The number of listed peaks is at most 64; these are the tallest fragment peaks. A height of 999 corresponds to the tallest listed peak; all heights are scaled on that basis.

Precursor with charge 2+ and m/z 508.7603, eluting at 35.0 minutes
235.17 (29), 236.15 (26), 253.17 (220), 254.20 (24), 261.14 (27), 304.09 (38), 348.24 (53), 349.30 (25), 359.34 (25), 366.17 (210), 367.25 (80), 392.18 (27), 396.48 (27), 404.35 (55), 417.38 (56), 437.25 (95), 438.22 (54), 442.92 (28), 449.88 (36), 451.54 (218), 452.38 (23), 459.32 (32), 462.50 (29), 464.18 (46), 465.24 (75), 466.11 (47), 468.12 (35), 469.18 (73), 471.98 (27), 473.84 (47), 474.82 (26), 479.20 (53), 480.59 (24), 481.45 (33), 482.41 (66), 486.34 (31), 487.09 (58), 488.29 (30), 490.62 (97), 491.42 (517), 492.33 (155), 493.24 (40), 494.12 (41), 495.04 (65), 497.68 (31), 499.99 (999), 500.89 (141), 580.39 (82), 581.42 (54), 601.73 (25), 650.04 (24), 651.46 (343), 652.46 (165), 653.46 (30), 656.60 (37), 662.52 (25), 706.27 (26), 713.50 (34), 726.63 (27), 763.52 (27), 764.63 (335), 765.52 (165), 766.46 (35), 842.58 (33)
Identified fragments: {"y3 +LER": 417.38, "y4 +Y": 580.39, "y5 +A": 651.46, "y6 +L": 764.63, "y7(2+) +H": 451.54, "b2 +DH": 253.17, "b3 +L": 366.17, "b4 +A": 437.25, "b6 +YL": 713.50, "b7 +E": 842.58, "b2-H2O": 235.17, "b3-H2O": 348.24, "p-H2O(2+)": 499.99, "y5 M+1": 652.46, "y6 M+1": 765.52}
Peptide: DHLAYLER [99%]
Elemental formula: C45H69N13O14 | Monoisotopic mass: 1015.5087 Da | Error: -2.6 ppm | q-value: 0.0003 | Protein match: Pyruvate:ferredoxin oxidoreductase (SAMN02745229_01393, A0A1M5XY24) | Location: 1161-1168 | Measured neutral mass: 1015.506 Da

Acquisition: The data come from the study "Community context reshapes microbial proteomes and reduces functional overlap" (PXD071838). Seven gut bacterial species were grown in YCFA medium with wheat straw fiber or fructose as single cultures, pairwise cultures and four-member consortia to test how community partners reshape each species' proteome. Cell pellets and culture supernatants were profiled by GeLC-MS/MS or fractionated shotgun proteomics. Proteins were cut into peptides with trypsin. The method of fragmentation was CID. Fragment masses are of low resolution, good to about 0.5 m/z.